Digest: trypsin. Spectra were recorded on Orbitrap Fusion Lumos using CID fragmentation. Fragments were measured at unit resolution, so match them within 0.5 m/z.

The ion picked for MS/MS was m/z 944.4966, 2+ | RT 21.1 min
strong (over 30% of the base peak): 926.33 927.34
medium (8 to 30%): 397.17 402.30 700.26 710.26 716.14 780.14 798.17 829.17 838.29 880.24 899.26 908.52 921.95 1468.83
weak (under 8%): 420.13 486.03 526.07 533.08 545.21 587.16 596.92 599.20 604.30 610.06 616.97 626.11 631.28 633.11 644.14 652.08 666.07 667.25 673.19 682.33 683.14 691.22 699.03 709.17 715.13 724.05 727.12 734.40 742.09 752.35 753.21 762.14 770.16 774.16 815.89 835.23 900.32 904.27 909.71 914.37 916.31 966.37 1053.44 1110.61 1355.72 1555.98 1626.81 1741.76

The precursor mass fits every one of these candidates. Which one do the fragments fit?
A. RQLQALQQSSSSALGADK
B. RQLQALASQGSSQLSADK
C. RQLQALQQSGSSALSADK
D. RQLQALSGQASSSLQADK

Candidate C. b and y ion matches: 12 for A, 14 for B, 21 for C and 9 for D.

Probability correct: 99%
Ion assignments: 420.13 (y4), 533.08 (y5), 604.30 (y6), 691.22 (y7), 835.23 (y9), 526.07 (b4), 710.26 (b6), 838.29 (b7), 966.37 (b8), 1053.44 (b9), 1110.61 (b10), 1355.72 (b13), 1468.83 (b14), 1626.81 (b16), 1741.76 (b17), 587.16 (y6-NH3), 904.27 (y10-H2O), 682.33 (a6)